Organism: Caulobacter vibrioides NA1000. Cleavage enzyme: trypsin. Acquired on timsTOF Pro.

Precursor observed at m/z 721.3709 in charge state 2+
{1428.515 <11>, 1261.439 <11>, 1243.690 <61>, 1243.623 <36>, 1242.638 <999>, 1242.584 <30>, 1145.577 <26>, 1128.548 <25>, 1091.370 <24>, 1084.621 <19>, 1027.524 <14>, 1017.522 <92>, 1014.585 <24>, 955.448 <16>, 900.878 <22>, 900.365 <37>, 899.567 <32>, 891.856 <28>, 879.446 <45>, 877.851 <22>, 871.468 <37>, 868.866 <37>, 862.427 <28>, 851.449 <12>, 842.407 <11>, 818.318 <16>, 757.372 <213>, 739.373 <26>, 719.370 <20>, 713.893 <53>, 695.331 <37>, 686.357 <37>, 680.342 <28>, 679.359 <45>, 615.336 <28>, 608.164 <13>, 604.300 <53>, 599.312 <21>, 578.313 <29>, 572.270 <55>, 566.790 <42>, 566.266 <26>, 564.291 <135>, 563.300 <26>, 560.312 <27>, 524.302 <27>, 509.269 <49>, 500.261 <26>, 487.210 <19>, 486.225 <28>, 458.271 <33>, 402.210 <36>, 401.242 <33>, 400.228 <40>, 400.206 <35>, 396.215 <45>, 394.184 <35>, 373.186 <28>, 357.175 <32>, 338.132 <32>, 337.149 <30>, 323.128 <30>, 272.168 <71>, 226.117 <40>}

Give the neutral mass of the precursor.
Neutral mass: 1440.727 Da; formula: (m/z − 1.00728) × 2.

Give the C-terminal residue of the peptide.
Arginine, i.e. R.

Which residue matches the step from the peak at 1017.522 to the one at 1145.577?
A gap of 128.055 fits glutamine (Q), residue mass 128.059.

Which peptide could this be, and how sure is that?
AQPQFLGHYQPR, probability 0.99

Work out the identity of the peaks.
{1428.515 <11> n/a, 1261.439 <11> n/a, 1243.690 <61> n/a, 1243.623 <36> n/a, 1242.638 <999> y10, 1242.584 <30> n/a, 1145.577 <26> y9, 1128.548 <25> y9-NH3, 1091.370 <24> n/a, 1084.621 <19> n/a, 1027.524 <14> n/a, 1017.522 <92> y8, 1014.585 <24> n/a, 955.448 <16> n/a, 900.878 <22> n/a, 900.365 <37> n/a, 899.567 <32> n/a, 891.856 <28> n/a, 879.446 <45> b8, 877.851 <22> n/a, 871.468 <37> n/a, 868.866 <37> n/a, 862.427 <28> b8-NH3, 851.449 <12> a8, 842.407 <11> n/a, 818.318 <16> n/a, 757.372 <213> y6, 739.373 <26> n/a, 719.370 <20> n/a, 713.893 <53> n/a, 695.331 <37> n/a, 686.357 <37> n/a, 680.342 <28> n/a, 679.359 <45> n/a, 615.336 <28> n/a, 608.164 <13> n/a, 604.300 <53> n/a, 599.312 <21> n/a, 578.313 <29> n/a, 572.270 <55> n/a, 566.790 <42> n/a, 566.266 <26> n/a, 564.291 <135> n/a, 563.300 <26> y4, 560.312 <27> n/a, 524.302 <27> n/a, 509.269 <49> y8^2, 500.261 <26> n/a, 487.210 <19> n/a, 486.225 <28> n/a, 458.271 <33> n/a, 402.210 <36> n/a, 401.242 <33> n/a, 400.228 <40> y3, 400.206 <35> n/a, 396.215 <45> n/a, 394.184 <35> n/a, 373.186 <28> int(PQF), 357.175 <32> n/a, 338.132 <32> n/a, 337.149 <30> n/a, 323.128 <30> n/a, 272.168 <71> y2, 226.117 <40> int(QP)}

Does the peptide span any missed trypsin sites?
No, none.

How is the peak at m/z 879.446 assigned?
m/z 879.446 = b8; the first 8 residues (AQPQFLGH), charge 1+.

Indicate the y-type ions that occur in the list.
y2, y3, y4, y6, y8, y9 and y10.

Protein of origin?
Glycosyltransferase family 99 protein WbsX (CCNA_00669, A0A0H3C4C1), residues 253 to 264.